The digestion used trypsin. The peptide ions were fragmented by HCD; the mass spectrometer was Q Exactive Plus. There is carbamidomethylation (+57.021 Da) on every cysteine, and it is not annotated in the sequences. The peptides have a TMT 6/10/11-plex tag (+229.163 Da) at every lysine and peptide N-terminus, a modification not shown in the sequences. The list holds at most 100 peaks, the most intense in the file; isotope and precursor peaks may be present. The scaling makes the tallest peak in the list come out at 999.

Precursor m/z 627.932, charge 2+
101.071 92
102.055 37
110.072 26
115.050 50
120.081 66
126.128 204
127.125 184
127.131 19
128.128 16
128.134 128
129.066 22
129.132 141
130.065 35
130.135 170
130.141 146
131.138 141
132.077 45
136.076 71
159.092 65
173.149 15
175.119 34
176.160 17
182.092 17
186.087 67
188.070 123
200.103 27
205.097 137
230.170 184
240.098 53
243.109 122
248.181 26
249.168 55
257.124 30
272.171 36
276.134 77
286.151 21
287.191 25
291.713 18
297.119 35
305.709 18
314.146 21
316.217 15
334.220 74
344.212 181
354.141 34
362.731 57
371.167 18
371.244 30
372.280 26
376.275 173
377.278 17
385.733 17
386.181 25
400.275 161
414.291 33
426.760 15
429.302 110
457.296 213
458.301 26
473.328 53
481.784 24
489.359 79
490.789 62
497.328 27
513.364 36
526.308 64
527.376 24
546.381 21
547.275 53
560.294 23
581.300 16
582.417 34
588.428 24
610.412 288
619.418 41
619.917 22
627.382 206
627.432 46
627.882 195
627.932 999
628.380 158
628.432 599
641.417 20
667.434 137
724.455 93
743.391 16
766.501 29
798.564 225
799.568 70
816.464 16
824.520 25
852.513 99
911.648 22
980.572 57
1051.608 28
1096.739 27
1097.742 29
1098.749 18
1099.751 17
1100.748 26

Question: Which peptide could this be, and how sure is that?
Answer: NIPLVLK 95%

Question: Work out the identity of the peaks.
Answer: y(1)+ +K (376.275), y(2)+ +L (489.359), y(3)+ +V (588.428), y(5)+ +PL (798.564), y(6)+ +I (911.648), b(1)+ +N (344.212), b(2)+ +I (457.296), b(4)+ +PL (667.434), b(5)+ +V (766.501), a(1)+ (316.217), a(2)+ (429.302), precursor-NH3++ (619.418), precursor++ (627.932), intact tag (230.170), tag reporter (126.128), tag reporter (127.125), tag reporter (127.131), tag reporter (128.128), tag reporter (128.134), tag reporter (129.132), tag reporter (130.135), tag reporter (130.141), tag reporter (131.138), y(1)+ isotope (377.278), b(2)+ isotope (458.301), precursor-NH3++ isotope (619.917), precursor++ isotope (628.432), y(5)+ isotope (799.568)

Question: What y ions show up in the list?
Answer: y1, y2, y3, y5 and y6.

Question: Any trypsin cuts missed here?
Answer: None.

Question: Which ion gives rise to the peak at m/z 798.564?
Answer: The peak at m/z 798.564 is y(5)+: the last 5 residues (PLVLK), charge 1+.

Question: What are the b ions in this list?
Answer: b1, b2, b4 and b5.